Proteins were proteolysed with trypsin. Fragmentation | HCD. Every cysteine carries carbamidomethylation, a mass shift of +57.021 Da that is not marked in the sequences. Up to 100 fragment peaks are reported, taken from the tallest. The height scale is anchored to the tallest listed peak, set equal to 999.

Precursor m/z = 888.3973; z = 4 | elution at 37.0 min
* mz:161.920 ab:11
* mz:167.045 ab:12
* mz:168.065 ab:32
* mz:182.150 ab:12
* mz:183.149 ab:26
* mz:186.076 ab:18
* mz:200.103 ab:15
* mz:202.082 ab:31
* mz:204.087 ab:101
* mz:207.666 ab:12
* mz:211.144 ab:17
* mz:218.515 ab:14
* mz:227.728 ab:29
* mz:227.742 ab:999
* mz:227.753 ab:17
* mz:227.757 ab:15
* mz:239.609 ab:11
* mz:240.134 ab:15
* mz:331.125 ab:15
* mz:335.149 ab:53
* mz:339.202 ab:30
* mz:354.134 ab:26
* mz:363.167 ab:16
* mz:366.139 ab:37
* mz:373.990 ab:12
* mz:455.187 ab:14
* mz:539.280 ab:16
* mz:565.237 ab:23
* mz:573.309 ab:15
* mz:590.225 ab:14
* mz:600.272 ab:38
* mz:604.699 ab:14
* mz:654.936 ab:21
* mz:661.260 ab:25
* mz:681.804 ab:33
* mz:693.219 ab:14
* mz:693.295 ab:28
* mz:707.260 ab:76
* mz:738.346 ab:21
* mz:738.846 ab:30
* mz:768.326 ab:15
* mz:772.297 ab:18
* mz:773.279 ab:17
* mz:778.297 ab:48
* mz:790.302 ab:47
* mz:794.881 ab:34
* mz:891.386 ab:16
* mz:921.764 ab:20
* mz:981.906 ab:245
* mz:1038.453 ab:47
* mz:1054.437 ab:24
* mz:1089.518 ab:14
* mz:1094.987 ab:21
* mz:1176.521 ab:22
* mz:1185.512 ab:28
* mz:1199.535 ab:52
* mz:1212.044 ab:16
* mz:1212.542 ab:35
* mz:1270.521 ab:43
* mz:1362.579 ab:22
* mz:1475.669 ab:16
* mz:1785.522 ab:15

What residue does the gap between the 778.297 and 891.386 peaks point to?
The step is 113.089; leucine or isoleucine (L/I) has residue mass 113.084 and matches it.

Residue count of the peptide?
31 residues.

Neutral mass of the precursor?
(m/z − 1.00728) × 4 = 3549.560 Da.

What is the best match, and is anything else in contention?
NSECVAEPIQAYIIPSGDAHQSEYIAPCDCR
Chance of being right: 0.99
Other candidates: none

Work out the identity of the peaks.
335.149 -> y2; 707.260 -> y5; 354.134 -> y5++; 778.297 -> y6; 891.386 -> y7; 1054.437 -> y8; 1270.521 -> y10; 768.326 -> y12++; 981.906 -> y17++; 654.936 -> y17+++; 1038.453 -> y18++; 1094.987 -> y19++; 1176.521 -> y20++; 1212.044 -> y21++; 202.082 -> b2; 331.125 -> b3; 590.225 -> b5; 661.260 -> b6; 790.302 -> b7; 1199.535 -> b11; 1362.579 -> b12; 1475.669 -> b13; 772.297 -> b7-H2O; 773.279 -> b7-NH3; 339.202 -> int. PIQ; 363.167 -> int. QAY; 565.237 -> int. PSGDAH; 1212.542 -> y21++ isotope